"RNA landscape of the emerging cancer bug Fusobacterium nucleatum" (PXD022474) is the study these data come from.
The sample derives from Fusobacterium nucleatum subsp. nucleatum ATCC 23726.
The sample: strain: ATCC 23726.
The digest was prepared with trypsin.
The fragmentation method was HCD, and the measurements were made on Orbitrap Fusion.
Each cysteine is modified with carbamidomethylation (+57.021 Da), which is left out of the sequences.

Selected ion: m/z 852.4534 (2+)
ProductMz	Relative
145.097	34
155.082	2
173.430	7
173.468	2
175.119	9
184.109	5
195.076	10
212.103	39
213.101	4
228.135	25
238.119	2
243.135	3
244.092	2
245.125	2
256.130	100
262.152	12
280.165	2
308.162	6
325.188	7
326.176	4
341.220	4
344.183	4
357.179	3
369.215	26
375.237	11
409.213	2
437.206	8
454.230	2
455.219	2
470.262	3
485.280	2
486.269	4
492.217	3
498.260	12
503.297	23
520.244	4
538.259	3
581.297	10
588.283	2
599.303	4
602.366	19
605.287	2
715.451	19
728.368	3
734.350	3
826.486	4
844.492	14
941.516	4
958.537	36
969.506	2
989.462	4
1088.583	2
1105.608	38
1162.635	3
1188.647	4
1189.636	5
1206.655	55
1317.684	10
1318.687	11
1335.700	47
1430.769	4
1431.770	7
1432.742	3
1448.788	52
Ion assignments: 175.119 y1; 262.152 y2; 375.237 y3; 503.297 y4; 602.366 y5; 715.451 y6; 844.492 y7; 958.537 y8; 1105.608 y9; 1206.655 y10; 1335.700 y11; 1448.788 y12; 256.130 b2; 369.215 b3; 498.260 b4; 599.303 b5; 989.462 b8; 245.125 y2-NH3; 486.269 y4-NH3; 826.486 y7-H2O; 941.516 y8-NH3; 1088.583 y9-NH3; 1188.647 y10-H2O; 1189.636 y10-NH3; 1317.684 y11-H2O; 1430.769 y12-H2O; 1431.770 y12-NH3; 238.119 b2-H2O; 581.297 b5-H2O; 728.368 b6-H2O; 228.135 a2; 341.220 a3; 470.262 a4; 243.135 int LE; 244.092 int NE; 326.176 int LET-H2O; 344.183 int LET; 357.179 int NEL; 1318.687 y11-H2O isotope
Suggested sequence: (+26.02)-TQLETFNELVQLSR
Confidence: 80%